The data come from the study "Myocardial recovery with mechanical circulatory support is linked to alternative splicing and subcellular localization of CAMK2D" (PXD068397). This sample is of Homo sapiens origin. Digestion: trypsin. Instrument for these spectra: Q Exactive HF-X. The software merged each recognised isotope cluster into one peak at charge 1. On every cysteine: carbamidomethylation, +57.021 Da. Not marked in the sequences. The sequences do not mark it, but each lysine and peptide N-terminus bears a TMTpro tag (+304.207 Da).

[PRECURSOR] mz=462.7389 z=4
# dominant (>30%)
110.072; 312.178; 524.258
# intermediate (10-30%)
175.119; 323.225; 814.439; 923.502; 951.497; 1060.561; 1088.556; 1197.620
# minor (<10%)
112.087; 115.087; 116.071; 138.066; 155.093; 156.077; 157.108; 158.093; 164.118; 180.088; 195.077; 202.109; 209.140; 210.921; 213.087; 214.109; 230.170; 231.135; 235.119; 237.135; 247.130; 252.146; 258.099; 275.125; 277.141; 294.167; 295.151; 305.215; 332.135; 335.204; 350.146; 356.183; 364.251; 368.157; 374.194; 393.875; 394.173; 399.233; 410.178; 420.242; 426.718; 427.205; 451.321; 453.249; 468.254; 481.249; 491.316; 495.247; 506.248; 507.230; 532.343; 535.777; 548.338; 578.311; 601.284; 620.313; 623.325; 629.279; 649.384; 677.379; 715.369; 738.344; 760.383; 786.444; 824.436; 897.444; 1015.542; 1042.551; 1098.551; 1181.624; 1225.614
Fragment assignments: y1+ = 175.12, y2+ = 312.18, y3+ = 427.21, y3++ = 214.11, y4+ = 524.26, y5+ = 623.33, y6+ = 760.38, y7+ = 897.44, b2+ = 491.32, b3+ = 548.34, b4+ = 677.38, b5+ = 814.44, b6+ = 951.50, b7+ = 1088.56, b8+ = 1225.61, y1-H2O+ = 157.11, y1-NH3+ = 158.09, y2-H2O+ = 294.17, y2-NH3+ = 295.15, y3-NH3+ = 410.18, y4-H2O+ = 506.25, y4-NH3+ = 507.23, b7-H2O++ = 535.78, a4+ = 649.38, a5+ = 786.44, a6+ = 923.50, a7+ = 1060.56, a8+ = 1197.62, internal HV-CO = 209.14, internal PD = 213.09, internal HV = 237.14, internal HH-CO = 247.13, internal HH = 275.13, internal PDH = 350.15, internal HHV = 374.19, immonium H = 110.07, immonium R-NH3 = 112.09, cleaved tag = 305.22
Best match: VSGEHHHHVPDHR
Confidence in the match: 0.99
Chemical formula: C73[13C]7H119N27[15N]2O22 | Theoretical neutral mass: 1846.9260 Da | Error: +0.3 ppm | Bond coverage: 11 of 12 | Precursor neutral mass: 1846.926 Da | Peptide ends: one end was not made by the enzyme | Order not fixed by the main ion series: V1-S2